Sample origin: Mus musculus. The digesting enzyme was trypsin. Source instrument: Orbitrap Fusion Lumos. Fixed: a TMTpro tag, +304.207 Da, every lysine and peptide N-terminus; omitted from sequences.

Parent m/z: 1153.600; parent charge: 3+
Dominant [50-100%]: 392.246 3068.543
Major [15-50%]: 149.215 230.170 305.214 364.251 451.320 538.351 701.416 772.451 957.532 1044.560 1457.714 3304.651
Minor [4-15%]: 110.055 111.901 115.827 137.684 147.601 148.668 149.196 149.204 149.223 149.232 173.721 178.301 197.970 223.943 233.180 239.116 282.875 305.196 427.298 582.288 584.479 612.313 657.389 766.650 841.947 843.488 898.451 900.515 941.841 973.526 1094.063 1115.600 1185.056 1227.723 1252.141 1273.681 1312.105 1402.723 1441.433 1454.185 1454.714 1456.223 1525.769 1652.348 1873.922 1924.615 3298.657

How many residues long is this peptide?
Peptide length = 27 residues.

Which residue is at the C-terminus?
Lysine [K].

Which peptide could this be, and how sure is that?
SPPATGSAYGSSQKEESAASGGAAYSK
Est. probability: 99%

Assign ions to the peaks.
- b1, 392.246
- y2, 538.351
- y1, 451.320
- intact tag, 305.214
- a1, 364.251
- y8, 1044.560
- y7, 957.532
- y3, 701.416
- y4, 772.451
- y6, 900.515
- y12, 1402.723
- y26-NH3++, 1525.769
- y9, 1115.600
- y11, 1273.681
- b4, 657.389
- y5, 843.488
- b8, 973.526

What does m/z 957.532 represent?
Peak m/z 957.532 -> y7: the last 7 residues (GGAAYSK), charge 1+.